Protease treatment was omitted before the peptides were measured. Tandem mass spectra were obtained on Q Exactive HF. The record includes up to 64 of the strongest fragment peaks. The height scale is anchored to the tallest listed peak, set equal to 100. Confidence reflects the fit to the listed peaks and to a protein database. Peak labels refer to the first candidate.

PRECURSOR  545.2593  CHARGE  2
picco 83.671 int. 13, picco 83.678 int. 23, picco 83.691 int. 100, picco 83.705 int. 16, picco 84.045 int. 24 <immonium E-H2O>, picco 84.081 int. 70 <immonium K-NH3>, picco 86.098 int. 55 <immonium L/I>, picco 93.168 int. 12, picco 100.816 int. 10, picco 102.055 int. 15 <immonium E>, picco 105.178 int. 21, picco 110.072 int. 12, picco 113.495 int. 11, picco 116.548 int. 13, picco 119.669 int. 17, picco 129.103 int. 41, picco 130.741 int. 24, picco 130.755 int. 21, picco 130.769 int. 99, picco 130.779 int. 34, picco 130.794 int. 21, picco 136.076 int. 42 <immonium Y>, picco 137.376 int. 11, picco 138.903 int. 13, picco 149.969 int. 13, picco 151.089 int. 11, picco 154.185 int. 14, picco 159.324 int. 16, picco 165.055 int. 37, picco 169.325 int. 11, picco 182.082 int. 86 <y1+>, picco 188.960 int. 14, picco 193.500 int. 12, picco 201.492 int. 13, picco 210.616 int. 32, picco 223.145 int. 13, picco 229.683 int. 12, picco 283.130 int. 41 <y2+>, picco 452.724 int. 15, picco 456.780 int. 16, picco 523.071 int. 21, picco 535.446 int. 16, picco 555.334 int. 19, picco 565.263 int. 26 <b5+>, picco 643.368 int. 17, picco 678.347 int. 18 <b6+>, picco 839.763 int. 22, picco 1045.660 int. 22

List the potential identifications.
KSYADLETY
Probability correct: 0.99
Not ruled out: -

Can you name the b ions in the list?
b5 and b6.

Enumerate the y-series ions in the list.
y1 and y2.

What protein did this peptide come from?
Collagen alpha-5(VI) chain (COL6A5, A8TX70), residues 397 to 405.